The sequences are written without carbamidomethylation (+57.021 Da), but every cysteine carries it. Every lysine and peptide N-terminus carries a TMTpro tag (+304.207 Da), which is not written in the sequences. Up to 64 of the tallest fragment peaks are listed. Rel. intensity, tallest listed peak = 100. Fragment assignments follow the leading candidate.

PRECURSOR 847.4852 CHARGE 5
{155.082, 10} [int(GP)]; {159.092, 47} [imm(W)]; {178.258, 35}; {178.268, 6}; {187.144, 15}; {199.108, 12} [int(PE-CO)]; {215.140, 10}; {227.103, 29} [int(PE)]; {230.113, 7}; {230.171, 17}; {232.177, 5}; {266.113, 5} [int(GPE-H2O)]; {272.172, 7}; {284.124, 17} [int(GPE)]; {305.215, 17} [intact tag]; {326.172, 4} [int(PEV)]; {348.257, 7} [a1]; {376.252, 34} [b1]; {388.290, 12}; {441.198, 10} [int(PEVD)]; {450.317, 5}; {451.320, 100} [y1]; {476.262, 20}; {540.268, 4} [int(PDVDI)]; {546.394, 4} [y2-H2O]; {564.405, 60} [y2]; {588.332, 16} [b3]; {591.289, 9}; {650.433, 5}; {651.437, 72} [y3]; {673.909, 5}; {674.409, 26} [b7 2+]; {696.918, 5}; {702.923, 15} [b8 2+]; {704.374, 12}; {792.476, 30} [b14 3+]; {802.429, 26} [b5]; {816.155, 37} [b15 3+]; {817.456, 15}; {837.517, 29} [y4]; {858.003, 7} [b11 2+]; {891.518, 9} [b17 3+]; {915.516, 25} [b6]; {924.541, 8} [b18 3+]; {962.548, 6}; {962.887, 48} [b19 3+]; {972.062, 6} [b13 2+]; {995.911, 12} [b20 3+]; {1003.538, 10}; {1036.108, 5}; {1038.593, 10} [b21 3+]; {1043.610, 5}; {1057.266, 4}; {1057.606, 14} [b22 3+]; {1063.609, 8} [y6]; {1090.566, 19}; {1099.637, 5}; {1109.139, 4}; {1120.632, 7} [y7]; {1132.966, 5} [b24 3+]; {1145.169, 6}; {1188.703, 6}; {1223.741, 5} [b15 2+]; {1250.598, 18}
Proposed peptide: APDVDIKGPNVDIKAPEVDVQGPEWSLK - 99%
Modifications: only the fixed ones; Molecular formula: C167[13C]28H314N38[15N]8O56; Mass error: +1.3 ppm; Intensity explained: 73%; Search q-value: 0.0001; Protein match: AHNAK nucleoprotein (Ahnak, E9Q616); Position in protein: 1097-1124; Organism: Mus musculus; Order not shown by the fragments: P2-D3, V4-D5, P9-V11, D12-I13, P16-E17, P23-E24

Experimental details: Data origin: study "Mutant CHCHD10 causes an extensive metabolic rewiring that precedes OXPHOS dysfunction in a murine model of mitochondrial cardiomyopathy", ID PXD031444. This one is from Mus musculus. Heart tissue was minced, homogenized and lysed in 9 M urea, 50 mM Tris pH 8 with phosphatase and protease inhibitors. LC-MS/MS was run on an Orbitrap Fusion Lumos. The sample: material: heart. Proteins were cut into peptides with trypsin. Note that the data were acquired on Orbitrap Fusion Lumos with HCD fragmentation.